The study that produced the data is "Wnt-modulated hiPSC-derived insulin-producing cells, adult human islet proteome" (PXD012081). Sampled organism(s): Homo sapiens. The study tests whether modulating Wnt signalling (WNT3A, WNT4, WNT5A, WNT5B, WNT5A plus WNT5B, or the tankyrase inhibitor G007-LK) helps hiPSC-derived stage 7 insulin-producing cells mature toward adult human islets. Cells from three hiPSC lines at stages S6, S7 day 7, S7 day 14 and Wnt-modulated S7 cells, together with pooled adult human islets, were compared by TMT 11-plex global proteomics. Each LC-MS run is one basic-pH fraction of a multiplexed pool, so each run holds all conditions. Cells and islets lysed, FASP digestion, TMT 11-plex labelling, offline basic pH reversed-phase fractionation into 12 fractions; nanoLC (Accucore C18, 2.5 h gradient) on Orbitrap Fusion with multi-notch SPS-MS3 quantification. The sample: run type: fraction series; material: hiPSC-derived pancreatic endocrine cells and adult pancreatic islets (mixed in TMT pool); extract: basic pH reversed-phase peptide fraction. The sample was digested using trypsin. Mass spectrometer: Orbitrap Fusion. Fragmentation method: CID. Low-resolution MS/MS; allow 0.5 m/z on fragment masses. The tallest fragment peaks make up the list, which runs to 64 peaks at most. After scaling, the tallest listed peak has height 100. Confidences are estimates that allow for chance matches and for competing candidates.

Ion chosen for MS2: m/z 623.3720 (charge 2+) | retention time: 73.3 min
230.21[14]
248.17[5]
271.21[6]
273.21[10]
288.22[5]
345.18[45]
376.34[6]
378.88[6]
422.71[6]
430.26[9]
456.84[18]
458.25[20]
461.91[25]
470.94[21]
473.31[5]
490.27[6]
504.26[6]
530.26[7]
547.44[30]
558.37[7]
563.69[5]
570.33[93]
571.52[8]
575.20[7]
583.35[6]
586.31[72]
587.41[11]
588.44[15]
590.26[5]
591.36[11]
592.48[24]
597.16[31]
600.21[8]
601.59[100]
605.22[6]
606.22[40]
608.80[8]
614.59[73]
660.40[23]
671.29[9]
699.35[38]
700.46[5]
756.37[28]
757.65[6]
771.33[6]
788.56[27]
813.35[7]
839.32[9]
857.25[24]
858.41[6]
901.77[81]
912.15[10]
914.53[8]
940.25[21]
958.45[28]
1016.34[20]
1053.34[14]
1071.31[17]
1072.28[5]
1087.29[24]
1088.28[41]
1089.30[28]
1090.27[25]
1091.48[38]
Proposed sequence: [+229.1629]-DLQIGTTLR - 99%
Modifications: a TMT 6/10/11-plex tag on the N-terminus; Molecular formula: C51[13C]4H97N14[15N]O17; Precursor mass error: +0.2 ppm; Matched intensity: 43%; Backbone bonds with an ion: 7 of 8; Measured neutral mass: 1244.729 Da; Stretches of unproven order: L8-R9
Interpreted peaks: 288.22 y2 | 490.27 y4 | 547.44 y5 | 660.40 y6 | 788.56 y7 | 901.77 y8 | 345.18 b1 | 458.25 b2 | 586.31 b3 | 699.35 b4 | 756.37 b5 | 857.25 b6 | 958.45 b7 | 271.21 y2-NH3 | 473.31 y4-NH3 | 530.26 y5-NH3 | 771.33 y7-NH3 | 839.32 b6-H2O | 430.26 a2 | 558.37 a3 | 614.59 parent-H2O 2+ | 587.41 b3 isotope | 700.46 b4 isotope | 858.41 b6 isotope